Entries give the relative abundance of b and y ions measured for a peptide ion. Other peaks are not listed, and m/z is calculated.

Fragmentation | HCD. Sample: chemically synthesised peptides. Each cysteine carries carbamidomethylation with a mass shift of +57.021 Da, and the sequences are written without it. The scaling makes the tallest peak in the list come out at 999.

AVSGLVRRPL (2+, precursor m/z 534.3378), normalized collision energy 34
132.102;223 (y1)
171.113;999 (b2)
229.155;487 (y2)
258.145;227 (b3)
385.256;246 (y3)
405.769;111 (y7^2)
420.264;963 (b8^2)
449.285;237 (y8^2)
468.791;135 (b9^2)
498.819;161 (y9^2)
810.531;92 (y7)
897.563;372 (y8)

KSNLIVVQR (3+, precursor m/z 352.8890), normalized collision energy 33
175.119;641 (y1)
201.627;8 (y3^2)
216.134;33 (b2)
303.178;256 (y2)
330.177;170 (b3)
402.246;636 (y3)
443.261;345 (b4)
501.314;999 (y4)
556.345;97 (b5)
614.398;26 (y5)
655.414;13 (b6)

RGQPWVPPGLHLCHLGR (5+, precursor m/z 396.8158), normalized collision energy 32
171.598;31 (b3^2)
175.119;99 (y1)
214.130;111 (b2)
232.140;141 (y2)
241.645;41 (y4^2)
313.164;82 (b5^2)
321.661;39 (y5^2)
342.188;999 (b3)
345.224;187 (y3)
387.210;251 (y10^3)
419.561;265 (y11^3)
439.241;95 (b4)
446.732;282 (y7^2)
482.283;204 (y4)
503.274;83 (y8^2)
531.785;209 (y9^2)
580.311;934 (y10^2)
625.320;284 (b5)
628.838;140 (y11^2)
642.314;335 (y5)
724.389;18 (b6)
755.398;304 (y6)
892.457;120 (y7)
1062.562;46 (y9)
1159.615;11 (y10)

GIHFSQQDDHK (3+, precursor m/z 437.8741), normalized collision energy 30
142.589;85 (y2^2)
147.113;319 (y1)
171.113;94 (b2)
200.103;152 (y3^2)
257.616;37 (y4^2)
271.640;102 (b5^2)
284.172;999 (y2)
308.172;832 (b3)
335.669;187 (b6^2)
399.199;295 (y3)
429.191;135 (y7^2)
455.240;342 (b4)
502.725;135 (y8^2)
514.226;673 (y4)
542.272;407 (b5)
571.255;323 (y9^2)
642.284;266 (y5)
670.331;204 (b6)
770.343;22 (y6)
857.375;194 (y7)
1004.443;82 (y8)

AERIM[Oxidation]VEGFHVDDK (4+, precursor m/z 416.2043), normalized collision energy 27
147.113;587 (y1)
179.098;68 (b3^2)
201.087;103 (b2)
235.640;17 (b4^2)
262.140;999 (y2)
307.151;196 (y5^2)
309.157;186 (b5^2)
357.188;142 (b3)
358.692;51 (b6^2)
377.167;214 (y3)
409.196;292 (y7^2)
423.213;38 (b7^2)
470.272;238 (b4)
473.717;222 (y8^2)
476.235;327 (y4)
487.910;561 (y12^3)
523.251;221 (y9^2)
525.258;160 (b9^2)
530.924;827 (y13^3)
613.294;278 (y5)
617.308;264 (b5)
716.376;40 (b6)
760.362;50 (y6)
817.384;313 (y7)
946.427;94 (y8)

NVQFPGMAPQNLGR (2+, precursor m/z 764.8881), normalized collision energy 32
175.119;31 (y1)
214.119;138 (b2)
232.140;25 (y2)
342.177;323 (b3)
345.224;8 (y3)
378.212;4 (y7^2)
459.267;14 (y4)
489.246;55 (b4)
520.769;97 (y10^2)
594.303;25 (y11^2)
684.379;185 (y6)
755.416;93 (y7)
774.360;4 (b7)
845.397;6 (b8)
886.456;25 (y8)
943.478;92 (y9)
1040.531;999 (y10)
1187.599;212 (y11)
1297.636;6 (b12)
1315.658;53 (y12)

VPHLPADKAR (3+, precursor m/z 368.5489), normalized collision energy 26
175.119;56 (y1)
187.629;54 (y3^2)
197.128;79 (b2)
245.143;47 (y4^2)
246.156;170 (y2)
329.188;262 (y6^2)
334.187;28 (b3)
374.251;192 (y3)
385.730;250 (y7^2)
447.271;44 (b4)
454.259;376 (y8^2)
489.278;137 (y4)
502.785;238 (y9^2)
560.315;73 (y5)
615.361;7 (b6)
657.368;999 (y6)
770.452;206 (y7)

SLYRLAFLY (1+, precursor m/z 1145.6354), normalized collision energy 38
182.081;30 (y1)
201.123;596 (b2)
295.165;98 (y2)
364.187;333 (b3)
520.288;999 (b4)
633.372;155 (b5)
704.409;197 (b6)
782.456;146 (y6)
851.477;309 (b7)
945.519;95 (y7)
964.561;171 (b8)

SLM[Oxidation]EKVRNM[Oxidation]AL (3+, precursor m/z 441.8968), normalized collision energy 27
132.102;387 (y1)
201.123;233 (b2)
203.139;64 (y2)
348.159;41 (b3)
360.197;17 (y6^2)
430.737;16 (b7^2)
487.758;145 (b8^2)
488.766;82 (y8^2)
561.276;377 (b9^2)
562.284;999 (y9^2)
596.794;346 (b10^2)
605.296;18 (b5)
618.826;121 (y10^2)
620.318;58 (y5)
719.387;38 (y6)
847.482;37 (y7)

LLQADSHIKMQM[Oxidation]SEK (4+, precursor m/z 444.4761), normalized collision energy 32
147.113;811 (y1)
227.175;559 (b2)
276.155;150 (y2)
363.187;215 (y3)
412.202;337 (y10^3)
449.212;308 (y7^2)
450.544;133 (y11^3)
474.223;183 (y12^3)
505.754;346 (y8^2)
510.223;195 (y4)
516.910;58 (y13^3)
543.597;66 (b14^3)
574.284;308 (y9^2)
617.800;524 (y10^2)
638.281;232 (y5)
675.313;415 (y11^2)
710.832;999 (y12^2)
769.322;421 (y6)
774.861;230 (y13^2)
897.417;448 (y7)
1010.501;161 (y8)

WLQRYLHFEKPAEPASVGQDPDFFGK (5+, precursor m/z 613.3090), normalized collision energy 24
147.113;30 (y1)
204.134;97 (y2)
300.171;7 (b2)
351.203;102 (y3)
355.679;886 (y6^2)
413.193;130 (y7^2)
477.222;28 (y8^2)
498.271;132 (y4)
499.272;112 (b7^2)
500.270;23 (b11^3)
505.733;9 (y9^2)
566.963;32 (b13^3)
572.806;29 (b8^2)
584.330;10 (b4)
599.314;55 (b14^3)
622.993;152 (b15^3)
637.327;55 (b9^2)
652.004;577 (b16^3)
685.027;366 (b17^3)
701.375;29 (b10^2)
704.034;202 (b18^3)
710.351;999 (y6)
746.720;85 (b19^3)
747.394;63 (b5)
785.062;161 (b20^3)
825.378;236 (y7)
849.941;81 (b13^2)
855.756;17 (b22^3)
933.986;69 (b15^2)
953.436;18 (y8)
977.502;106 (b16^2)
997.537;23 (b7)
1010.458;15 (y9)
1027.036;27 (b17^2)
1055.547;22 (b18^2)